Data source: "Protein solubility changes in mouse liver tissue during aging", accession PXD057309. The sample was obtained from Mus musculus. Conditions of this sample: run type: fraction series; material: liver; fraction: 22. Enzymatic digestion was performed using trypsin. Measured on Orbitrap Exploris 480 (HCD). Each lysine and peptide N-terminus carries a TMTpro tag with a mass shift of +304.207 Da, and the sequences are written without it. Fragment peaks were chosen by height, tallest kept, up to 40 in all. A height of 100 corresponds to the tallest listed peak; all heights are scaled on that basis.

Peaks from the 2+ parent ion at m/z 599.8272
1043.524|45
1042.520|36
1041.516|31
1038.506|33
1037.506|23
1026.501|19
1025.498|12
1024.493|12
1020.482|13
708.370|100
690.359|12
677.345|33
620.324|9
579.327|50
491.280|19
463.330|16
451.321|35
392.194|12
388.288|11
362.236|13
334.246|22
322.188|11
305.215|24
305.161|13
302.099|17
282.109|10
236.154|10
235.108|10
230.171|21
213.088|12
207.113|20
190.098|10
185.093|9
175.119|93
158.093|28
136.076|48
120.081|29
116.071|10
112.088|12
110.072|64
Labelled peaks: 175.119 y1 +R | 322.188 y2 +F | 579.327 y5 +GIS | 708.370 y6 +E | 491.280 b2 +AD | 620.324 b3 +E | 677.345 b4 +G | 158.093 y1-NH3 | 305.161 y2-NH3 | 392.194 y3-NH3 | 690.359 y6-H2O | 207.113 SF-CO internal | 235.108 SF internal | 302.099 DEG internal | 112.088 imm R-NH3 | 120.081 imm F | 305.215 whole tag
Matches:
1. ADEGISFR (confidence 99%)
PTMs: only the fixed ones
Elemental formula: C46[13C]7H84N12[15N]2O17
Theoretical neutral mass: 1197.6314 Da
Bond coverage: 5 of 7
Source protein: Peroxiredoxin-1 (Prdx1, P35700)
Species: Mus musculus
Neutral mass: 1197.640 Da